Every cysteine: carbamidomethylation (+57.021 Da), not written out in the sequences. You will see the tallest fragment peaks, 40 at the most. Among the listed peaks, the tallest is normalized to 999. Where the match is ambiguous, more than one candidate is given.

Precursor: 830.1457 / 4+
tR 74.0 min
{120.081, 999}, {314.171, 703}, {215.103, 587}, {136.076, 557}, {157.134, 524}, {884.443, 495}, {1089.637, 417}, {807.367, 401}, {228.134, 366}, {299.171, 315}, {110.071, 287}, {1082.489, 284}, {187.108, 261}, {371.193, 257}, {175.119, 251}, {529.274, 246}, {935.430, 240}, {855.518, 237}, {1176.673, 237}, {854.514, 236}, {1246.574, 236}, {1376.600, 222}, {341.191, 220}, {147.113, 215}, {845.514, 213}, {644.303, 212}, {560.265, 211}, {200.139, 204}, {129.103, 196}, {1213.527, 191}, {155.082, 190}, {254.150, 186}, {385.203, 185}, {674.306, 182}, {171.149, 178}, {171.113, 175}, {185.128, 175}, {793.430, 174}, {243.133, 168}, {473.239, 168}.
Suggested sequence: VDVVAINDPFIDLHYMVYMFQYDSTHGK (prob. 90%)
Chemical formula: C153H221N35O44S2
Calculated monoisotopic mass: 3316.5573 Da
Error: -1.1 ppm
Cleavages seen: 12 of 27
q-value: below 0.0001
Peak identities: {"110.071": "imm. H", "120.081": "imm. F", "129.103": "y1-H2O", "136.076": "imm. Y", "147.113": "y1", "157.134": "int. AI-CO", "171.113": "int. VA", "185.128": "int. AI", "187.108": "a2", "200.139": "int. IN-CO", "215.103": "b2", "228.134": "int. IN", "299.171": "int. AIN", "314.171": "b3", "341.191": "y3", "473.239": "int. DPFI", "529.274": "y5", "644.303": "y6", "807.367": "y7", "935.430": "y8", "1082.489": "y9", "1213.527": "y10", "1246.574": "y20^2+", "1376.600": "y11"}
Probably co-isolated: IEQLSPFPFDLLLK, charge 2, m/z 830.48; its peaks: b2 243.133, b3 371.193, y7 845.514, y9 1089.637, y10 1176.673

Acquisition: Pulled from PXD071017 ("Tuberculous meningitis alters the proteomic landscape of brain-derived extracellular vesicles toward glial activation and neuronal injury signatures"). The sample originates from Oryctolagus cuniculus. The sample: material: brain-derived extracellular vesicles. Proteins were proteolysed with trypsin. Instrument: Orbitrap Exploris 240.